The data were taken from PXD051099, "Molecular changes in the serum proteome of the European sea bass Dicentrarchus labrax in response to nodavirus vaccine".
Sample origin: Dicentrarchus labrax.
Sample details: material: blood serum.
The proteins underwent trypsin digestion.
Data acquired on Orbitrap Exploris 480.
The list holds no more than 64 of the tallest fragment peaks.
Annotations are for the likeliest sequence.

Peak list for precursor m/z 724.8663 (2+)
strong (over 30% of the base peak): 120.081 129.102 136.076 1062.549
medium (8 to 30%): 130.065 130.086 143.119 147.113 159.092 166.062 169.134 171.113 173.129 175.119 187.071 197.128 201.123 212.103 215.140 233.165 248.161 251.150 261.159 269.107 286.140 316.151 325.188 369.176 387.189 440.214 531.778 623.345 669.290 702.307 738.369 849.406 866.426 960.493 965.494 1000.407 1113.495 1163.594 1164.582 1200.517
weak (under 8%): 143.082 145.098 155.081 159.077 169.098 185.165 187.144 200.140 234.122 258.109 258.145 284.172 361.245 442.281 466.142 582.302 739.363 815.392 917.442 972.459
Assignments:
* 147.113 = y1 +K
* 248.161 = y2 +T
* 361.245 = y3 +L
* 623.345 = y5 +FD
* 738.369 = y6 +D
* 866.426 = y7 +Q
* 965.494 = y8 +V
* 1062.549 = y9 +P
* 531.778 = y9²⁺
* 1163.594 = y10 +T
* 582.302 = y10²⁺
* 187.071 = b2 +AD
* 286.140 = b3 +V
* 387.189 = b4 +T
* 129.102 = y1-H2O
* 130.086 = y1-NH3
* 849.406 = y7-NH3
* 369.176 = b4-H2O
* 159.077 = a2
* 258.145 = a3
* 169.134 = PV-CO internal
* 173.129 = VT-CO internal
* 187.144 = LT-CO internal
* 197.128 = PV internal
* 201.123 = VT internal
* 215.140 = LT internal
* 316.151 = DVT internal
* 325.188 = PVQ internal
* 440.214 = PVQD internal
* 702.307 = PVQDFD internal
* 120.081 = imm(F)
Sequence: ADVTPVQDFDLTK
Estimated probability: 99%
Mods: none
Calculated mass: 1447.7195 Da
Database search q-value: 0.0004
From protein: Lipocalin (LIPO, E6ZIH5)
Species: Dicentrarchus labrax
Peptide ends: one end was not made by the enzyme
Order not fixed by the main ion series: A1-D2, F9-D10